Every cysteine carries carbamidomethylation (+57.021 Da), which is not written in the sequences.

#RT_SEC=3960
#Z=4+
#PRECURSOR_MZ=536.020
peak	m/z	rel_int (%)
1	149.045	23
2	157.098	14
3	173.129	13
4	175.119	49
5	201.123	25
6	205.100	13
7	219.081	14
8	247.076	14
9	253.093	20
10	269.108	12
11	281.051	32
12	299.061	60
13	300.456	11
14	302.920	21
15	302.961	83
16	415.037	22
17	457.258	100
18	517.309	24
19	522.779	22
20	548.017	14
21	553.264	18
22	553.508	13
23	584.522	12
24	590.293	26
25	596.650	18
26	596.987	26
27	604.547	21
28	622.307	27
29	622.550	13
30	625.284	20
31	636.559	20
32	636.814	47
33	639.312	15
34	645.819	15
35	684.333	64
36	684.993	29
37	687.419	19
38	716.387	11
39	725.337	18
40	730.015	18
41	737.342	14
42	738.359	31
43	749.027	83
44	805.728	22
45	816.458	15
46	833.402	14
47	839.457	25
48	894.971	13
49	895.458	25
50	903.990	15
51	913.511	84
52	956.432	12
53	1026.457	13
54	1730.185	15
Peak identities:
517.309 → y(4)+
687.419 → y(6)+
816.458 → y(7)+
913.511 → y(8)+
457.258 → y(8)++
522.779 → y(9)++
645.819 → y(11)++
590.293 → y(15)+++
625.284 → b(6)+
738.359 → b(7)+
636.814 → y(11)-H2O++
Best candidate: AAVMHDILDMMPEGIKQNK
Chance of being right: 99%
Also possible: none
Elemental formula: C91H153N25O28S3; Calculated monoisotopic mass: 2140.0479 Da; Intensity explained: 28%; Organism: Homo sapiens; Order taken from the database: A1-M4, H5-D6, D9-M10, G14-I15, K16-K19

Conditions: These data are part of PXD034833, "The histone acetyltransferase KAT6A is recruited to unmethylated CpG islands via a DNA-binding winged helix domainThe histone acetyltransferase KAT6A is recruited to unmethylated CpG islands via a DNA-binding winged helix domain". The sample was taken from Homo sapiens. Conditions of this sample: strain: HEK293; material: cells; extract: FLAG immunoprecipitation. Proteins were cut into peptides with trypsin. Measured on Q Exactive HF (HCD).